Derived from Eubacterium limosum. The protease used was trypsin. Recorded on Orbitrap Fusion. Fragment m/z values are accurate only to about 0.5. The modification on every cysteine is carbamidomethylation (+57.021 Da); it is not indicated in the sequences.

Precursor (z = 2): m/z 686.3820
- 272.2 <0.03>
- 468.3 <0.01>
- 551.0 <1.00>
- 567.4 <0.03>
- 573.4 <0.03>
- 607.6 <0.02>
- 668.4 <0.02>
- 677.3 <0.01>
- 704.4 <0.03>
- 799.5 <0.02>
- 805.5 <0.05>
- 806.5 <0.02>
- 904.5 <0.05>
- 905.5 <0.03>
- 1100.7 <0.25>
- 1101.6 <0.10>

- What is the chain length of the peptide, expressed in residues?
  13 residues.

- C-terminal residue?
  The residue is lysine (K).

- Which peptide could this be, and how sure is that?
  TGIPVVTMPITDK
Probability correct: 0.99

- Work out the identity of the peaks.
  573.4 is y5; 704.4 is y6; 805.5 is y7; 904.5 is y8; 1100.7 is y10; 551.0 is y10++; 607.6 is y11++; 272.2 is b3; 468.3 is b5; 567.4 is b6; 668.4 is b7; 799.5 is b8; 806.5 is y7 13C; 905.5 is y8 13C; 1101.6 is y10 13C

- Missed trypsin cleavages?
  Missed sites: 0.

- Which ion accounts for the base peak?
  Peak at m/z 551.0, assigned y10++: the last 10 residues (PVVTMPITDK), charge 2+.

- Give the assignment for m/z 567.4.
  The ion at m/z 567.4 is b6, corresponding to the first 6 residues (TGIPVV), charge 1+.